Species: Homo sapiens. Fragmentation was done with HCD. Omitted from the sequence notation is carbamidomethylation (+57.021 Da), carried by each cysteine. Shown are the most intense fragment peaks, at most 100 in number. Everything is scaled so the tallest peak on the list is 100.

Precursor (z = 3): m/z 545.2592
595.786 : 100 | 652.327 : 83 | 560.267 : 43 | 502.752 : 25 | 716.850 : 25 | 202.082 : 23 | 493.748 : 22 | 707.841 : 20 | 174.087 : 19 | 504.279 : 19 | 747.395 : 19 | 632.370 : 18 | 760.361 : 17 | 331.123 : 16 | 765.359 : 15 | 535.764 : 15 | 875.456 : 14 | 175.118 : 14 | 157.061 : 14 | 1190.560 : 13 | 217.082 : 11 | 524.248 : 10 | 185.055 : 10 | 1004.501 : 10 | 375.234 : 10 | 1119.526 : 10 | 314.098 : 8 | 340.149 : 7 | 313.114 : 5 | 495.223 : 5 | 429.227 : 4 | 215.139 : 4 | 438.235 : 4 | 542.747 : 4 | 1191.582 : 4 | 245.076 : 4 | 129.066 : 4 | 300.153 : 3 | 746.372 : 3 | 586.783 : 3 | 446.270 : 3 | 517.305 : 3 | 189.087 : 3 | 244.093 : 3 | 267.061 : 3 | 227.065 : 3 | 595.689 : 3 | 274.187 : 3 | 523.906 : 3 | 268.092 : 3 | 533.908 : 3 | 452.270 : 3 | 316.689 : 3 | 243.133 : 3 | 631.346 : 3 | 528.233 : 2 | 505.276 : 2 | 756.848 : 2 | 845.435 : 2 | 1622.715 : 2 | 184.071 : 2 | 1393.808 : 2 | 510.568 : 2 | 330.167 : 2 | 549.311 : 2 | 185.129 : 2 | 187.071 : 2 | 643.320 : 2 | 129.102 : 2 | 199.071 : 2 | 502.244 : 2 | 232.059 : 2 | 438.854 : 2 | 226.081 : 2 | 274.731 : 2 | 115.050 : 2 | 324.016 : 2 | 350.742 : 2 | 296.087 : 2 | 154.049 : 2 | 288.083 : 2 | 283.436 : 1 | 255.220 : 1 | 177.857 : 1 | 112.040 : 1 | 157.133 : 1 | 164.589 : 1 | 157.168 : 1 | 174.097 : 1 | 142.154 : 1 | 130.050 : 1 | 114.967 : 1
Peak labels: 175.12 (y1); 274.19 (y2); 375.23 (y3); 504.28 (y4); 632.37 (y5); 316.69 (y5++); 747.40 (y6); 875.46 (y7); 438.24 (y7++); 1004.50 (y8); 502.75 (y8++); 1119.53 (y9); 560.27 (y9++); 1190.56 (y10); 595.79 (y10++); 652.33 (y11++); 716.85 (y12++); 760.36 (y13++); 202.08 (b2); 331.12 (b3); 429.23 (y7-H2O++); 493.75 (y8-H2O++); 586.78 (y10-H2O++); 643.32 (y11-H2O++); 707.84 (y12-H2O++); 184.07 (b2-H2O); 185.06 (b2-NH3); 313.11 (b3-H2O); 314.10 (b3-NH3); 174.09 (a2); 157.13 (internal LA-CO); 185.13 (internal LA); 187.07 (internal AD); 189.09 (internal SE-CO); 199.07 (internal SE-H2O); 215.14 (internal EL-CO); 217.08 (internal SE); 227.07 (internal DE-H2O); 243.13 (internal EL); 244.09 (internal QD); 245.08 (internal DE); 300.15 (internal LAD); 330.17 (internal SEL)
Top hit: NSELADEQDKETVR
Est. probability: 0.99
PTMs: none
Theoretical neutral mass: 1632.7591 Da
Mass error: -2.0 ppm
Explained intensity: 79%
Bond coverage: 13 of 13
Protein match: Proton-activated chloride channel (PACC1, Q9H813)
Protein's organism: Homo sapiens
Precursor neutral mass: 1632.756 Da
Order not shown by the fragments: none